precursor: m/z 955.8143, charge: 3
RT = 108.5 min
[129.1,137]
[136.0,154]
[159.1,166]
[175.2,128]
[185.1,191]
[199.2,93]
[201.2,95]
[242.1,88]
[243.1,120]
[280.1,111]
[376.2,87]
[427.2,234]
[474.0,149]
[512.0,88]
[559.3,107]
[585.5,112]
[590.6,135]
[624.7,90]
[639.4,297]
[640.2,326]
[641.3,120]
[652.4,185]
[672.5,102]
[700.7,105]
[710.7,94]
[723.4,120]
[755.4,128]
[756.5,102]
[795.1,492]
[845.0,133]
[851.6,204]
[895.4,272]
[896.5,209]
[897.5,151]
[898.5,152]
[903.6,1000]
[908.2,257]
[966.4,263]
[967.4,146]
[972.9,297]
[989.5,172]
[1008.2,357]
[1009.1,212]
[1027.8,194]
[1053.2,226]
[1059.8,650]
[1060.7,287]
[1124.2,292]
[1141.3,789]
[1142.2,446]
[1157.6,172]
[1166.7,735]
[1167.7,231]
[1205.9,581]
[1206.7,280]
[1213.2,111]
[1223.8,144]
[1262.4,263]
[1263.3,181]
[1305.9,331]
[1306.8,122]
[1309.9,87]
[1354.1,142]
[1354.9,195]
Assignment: SAPSLEYCAELLGLDQDDLRVSLTTR
Certainty: very high
Mods: none
Precursor mass error: -0.5 ppm
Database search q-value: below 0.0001
Protein: Unconventional myosin-VI (Myo6, Q64331)
Neutral mass: 2864.421 Da
Assigned peaks:
b17²⁺	903.6
y20²⁺	1141.3
y19²⁺	1059.8
y21²⁺	1205.9
y14²⁺	795.1
y18²⁺	1008.2
y23²⁺	1305.9
y17²⁺	972.9
y22²⁺	1262.4
y16²⁺	908.2
y15²⁺ or b8	851.6
y11²⁺	652.4
y10-H2O	1157.6
b2	159.1
imm(Y)	136.0
y24²⁺	1354.1
y1	175.2
b6	585.5
y5-H2O	559.3
y18³⁺	672.5

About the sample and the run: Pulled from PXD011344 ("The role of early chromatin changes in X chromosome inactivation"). In terms of species, the sample is from Mus musculus. The sample: strain: TX1072 female embryonic stem cell line or derived clone; material: embryonic stem cell nuclear extract; extract: anti-FLAG immunoprecipitation, on-bead digest. Protease used: trypsin. Instrument and fragmentation method: Orbitrap Fusion, HCD. MS2 resolution: low (0.5 m/z tolerance).